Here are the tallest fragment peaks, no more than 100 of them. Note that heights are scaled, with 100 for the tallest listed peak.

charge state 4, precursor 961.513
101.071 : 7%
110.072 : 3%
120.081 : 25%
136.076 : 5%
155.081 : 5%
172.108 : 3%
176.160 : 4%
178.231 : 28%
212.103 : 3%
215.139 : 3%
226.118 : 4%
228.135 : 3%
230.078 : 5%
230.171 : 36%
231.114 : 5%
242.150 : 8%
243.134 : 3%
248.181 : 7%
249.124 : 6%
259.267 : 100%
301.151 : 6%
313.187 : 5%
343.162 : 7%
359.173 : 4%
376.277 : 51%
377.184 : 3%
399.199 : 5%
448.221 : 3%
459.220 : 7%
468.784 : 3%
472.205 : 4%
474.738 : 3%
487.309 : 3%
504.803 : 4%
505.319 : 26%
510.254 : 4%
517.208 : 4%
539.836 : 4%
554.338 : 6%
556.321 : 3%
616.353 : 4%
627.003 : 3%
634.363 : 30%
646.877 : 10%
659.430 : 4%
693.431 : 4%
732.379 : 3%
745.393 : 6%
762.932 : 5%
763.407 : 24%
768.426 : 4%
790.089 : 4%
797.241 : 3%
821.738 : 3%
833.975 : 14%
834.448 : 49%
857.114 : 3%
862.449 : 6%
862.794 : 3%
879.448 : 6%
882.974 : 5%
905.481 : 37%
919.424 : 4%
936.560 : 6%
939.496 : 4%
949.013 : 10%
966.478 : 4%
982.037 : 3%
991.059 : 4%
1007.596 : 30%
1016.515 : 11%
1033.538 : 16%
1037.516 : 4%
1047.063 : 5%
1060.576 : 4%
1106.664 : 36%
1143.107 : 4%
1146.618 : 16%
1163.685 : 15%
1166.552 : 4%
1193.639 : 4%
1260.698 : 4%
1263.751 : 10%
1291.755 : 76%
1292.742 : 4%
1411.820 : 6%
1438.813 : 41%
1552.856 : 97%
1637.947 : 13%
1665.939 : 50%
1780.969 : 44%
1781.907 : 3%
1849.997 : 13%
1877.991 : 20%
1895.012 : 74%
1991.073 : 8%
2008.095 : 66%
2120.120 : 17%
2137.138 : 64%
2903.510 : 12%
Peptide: (+229.16)-EK(+229.16)GYAVGQFNLN(+0.98)NLEFTQAILQAAEEEK(+229.16) (low); (+229.16)-EK(+229.16)GYAVGQFNLNN(+0.98)LEFTQAILQAAEEEK(+229.16) (very low)
Positional isomers that this scan does not fully resolve.
Protein match: Probable fructose-bisphosphate aldolase (fbaA, P13243); Protein's organism: Bacillus subtilis; Observed mass: 3842.023 Da
Peak labels for the first candidate:
ion	m/z
b10	1552.86
b8	1291.76
b13	1895.01
b14	2008.10
b15	2137.14
y1	376.28
b11	1665.94
y5	834.45
b12	1780.97
b9	1438.81
y6	905.48
b6	1106.66
whole tag	230.17
b5	1007.60
y3	634.36
y2	505.32
Imm-F	120.08
y4	763.41
b13-NH3	1877.99
b15-NH3	2120.12
y8	1146.62
y7	1033.54
b7	1163.69
a11	1637.95
y7-NH3	1016.52
a8	1263.75
b14-NH3	1991.07
internal-LQ	242.15
internal-NLN(+0.98)	343.16
Imm-Q	101.07
y4-H2O	745.39
b4	936.56
internal-TQA	301.15
internal-FT	249.12
internal-FT-H2O	231.11
internal-N(+0.98)N	230.08
internal-QAI	313.19
Imm-Y	136.08
y3-H2O	616.35
b13-NH3^2	939.50
b10-NH3^2	768.43
internal-N(+0.98)NLE	472.21
internal-FTQ-H2O	359.17
internal-FTQA	448.22
b4^2	468.78
internal-LE	243.13
internal-FTQ	377.18
internal-NL	228.14
internal-LE-CO	215.14
y2-H2O	487.31

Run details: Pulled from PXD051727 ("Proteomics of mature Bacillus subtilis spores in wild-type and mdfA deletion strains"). Sample source (organism): Bacillus subtilis PY79. Sample details: strain: PY79; material: mature spores; extract: high pH reversed-phase peptide fraction; fraction: 5. Digestion was done with trypsin. The peptides were measured on Orbitrap Fusion.